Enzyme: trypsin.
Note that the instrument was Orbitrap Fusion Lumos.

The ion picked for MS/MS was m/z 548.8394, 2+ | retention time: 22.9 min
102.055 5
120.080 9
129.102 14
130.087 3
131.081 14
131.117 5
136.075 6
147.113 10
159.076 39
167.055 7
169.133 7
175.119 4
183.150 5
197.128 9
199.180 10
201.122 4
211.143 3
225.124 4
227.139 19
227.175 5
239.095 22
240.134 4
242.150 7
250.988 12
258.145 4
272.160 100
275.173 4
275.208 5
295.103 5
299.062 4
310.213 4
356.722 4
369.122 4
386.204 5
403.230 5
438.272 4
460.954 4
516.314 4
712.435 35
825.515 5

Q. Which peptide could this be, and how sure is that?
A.
1. SALLPVLQQK 0.99

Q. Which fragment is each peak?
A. [(147.11, "y1"), (275.17, "y2"), (403.23, "y3"), (516.31, "y4"), (712.44, "y6"), (356.72, "y6 2+"), (825.52, "y7"), (159.08, "b2"), (272.16, "b3"), (129.10, "y1-H2O"), (130.09, "y1-NH3"), (258.15, "y2-NH3"), (386.20, "y3-NH3"), (131.08, "a2"), (169.13, "internal PV-CO"), (183.15, "internal LP-CO"), (197.13, "internal PV"), (199.18, "internal LL-CO"), (211.14, "internal LP"), (227.18, "internal LL"), (242.15, "internal LQ"), (310.21, "internal LPV"), (438.27, "internal PVLQ")]